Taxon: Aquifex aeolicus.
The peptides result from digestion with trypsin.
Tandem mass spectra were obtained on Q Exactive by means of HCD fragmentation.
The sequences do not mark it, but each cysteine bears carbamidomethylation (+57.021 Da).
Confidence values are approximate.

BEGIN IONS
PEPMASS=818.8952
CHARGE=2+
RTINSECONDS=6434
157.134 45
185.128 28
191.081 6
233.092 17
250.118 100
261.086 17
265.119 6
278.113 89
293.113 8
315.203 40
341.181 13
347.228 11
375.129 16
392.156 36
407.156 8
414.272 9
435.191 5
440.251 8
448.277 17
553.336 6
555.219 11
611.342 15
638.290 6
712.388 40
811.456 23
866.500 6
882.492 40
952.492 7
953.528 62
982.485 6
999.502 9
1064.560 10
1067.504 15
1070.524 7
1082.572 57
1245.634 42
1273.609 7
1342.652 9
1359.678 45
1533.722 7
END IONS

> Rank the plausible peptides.
NYNYEAAVTYTSLK
Conf.: confident, 99%

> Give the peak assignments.
347.228 [y3] | 448.277 [y4] | 611.342 [y5] | 712.388 [y6] | 811.456 [y7] | 882.492 [y8] | 953.528 [y9] | 1082.572 [y10] | 1245.634 [y11] | 1359.678 [y12] | 278.113 [b2] | 392.156 [b3] | 555.219 [b4] | 1064.560 [y10-H2O] | 1342.652 [y12-NH3] | 261.086 [b2-NH3] | 375.129 [b3-NH3] | 250.118 [a2] | 265.119 [TY internal] | 293.113 [YE internal] | 407.156 [NYE internal]

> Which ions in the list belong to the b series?
b2, b3 and b4.

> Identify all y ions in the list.
y3, y4, y5, y6, y7, y8, y9, y10, y11 and y12.